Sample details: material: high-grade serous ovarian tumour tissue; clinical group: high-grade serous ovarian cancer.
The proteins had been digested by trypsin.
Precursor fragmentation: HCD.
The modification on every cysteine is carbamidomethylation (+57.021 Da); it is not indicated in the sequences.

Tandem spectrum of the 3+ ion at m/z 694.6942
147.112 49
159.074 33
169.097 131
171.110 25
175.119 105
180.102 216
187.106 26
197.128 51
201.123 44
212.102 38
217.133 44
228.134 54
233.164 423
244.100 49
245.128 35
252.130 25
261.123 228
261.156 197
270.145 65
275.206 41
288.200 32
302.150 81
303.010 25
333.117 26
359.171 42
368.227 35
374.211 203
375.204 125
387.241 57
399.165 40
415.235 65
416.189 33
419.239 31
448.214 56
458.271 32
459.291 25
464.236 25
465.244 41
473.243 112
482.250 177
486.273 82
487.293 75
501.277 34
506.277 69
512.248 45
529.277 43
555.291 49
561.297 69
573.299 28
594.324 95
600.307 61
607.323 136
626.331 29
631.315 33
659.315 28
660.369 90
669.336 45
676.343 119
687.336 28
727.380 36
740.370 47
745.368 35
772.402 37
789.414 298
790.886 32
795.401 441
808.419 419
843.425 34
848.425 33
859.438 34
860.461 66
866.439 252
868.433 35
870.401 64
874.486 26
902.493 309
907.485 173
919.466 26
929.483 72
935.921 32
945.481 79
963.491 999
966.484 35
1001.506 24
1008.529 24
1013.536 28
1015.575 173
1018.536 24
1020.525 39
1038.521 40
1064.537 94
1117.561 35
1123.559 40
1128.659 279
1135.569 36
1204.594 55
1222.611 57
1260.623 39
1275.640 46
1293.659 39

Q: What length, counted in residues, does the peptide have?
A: It has 20 residues.

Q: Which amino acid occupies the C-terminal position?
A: R = arginine.

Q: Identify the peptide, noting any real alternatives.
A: FINPFGLASATPATSTSMIR - 99%

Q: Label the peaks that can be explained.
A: 159.074 int AS; 169.097 int PA; 175.119 y1; 212.102 int NP; 228.134 int IN; 233.164 a2; 245.128 y4-NH3^2; 261.156 b2; 270.145 int ATP; 288.200 y2; 302.150 int PFG; 359.171 int NPF; 375.204 b3; 415.235 int PFGL; 416.189 int NPFG; 419.239 y3; 473.243 y9-H2O^2; 482.250 y9^2; 486.273 int PFGLA; 506.277 y4; 573.299 int PFGLAS; 607.323 y5; 659.315 b6-NH3; 676.343 b6; 772.402 b7-NH3; 789.414 b7; 795.401 y7; 843.425 b8-NH3; 848.425 y8-H2O; 860.461 b8; 866.439 y8; 929.483 b9-H2O; 945.481 y9-H2O; 963.491 y9; 1001.506 b10-NH3; 1018.536 b10; 1064.537 y10; 1117.561 y11-H2O; 1135.569 y11; 1204.594 y12-H2O; 1222.611 y12; 1275.640 y13-H2O; 1293.659 y13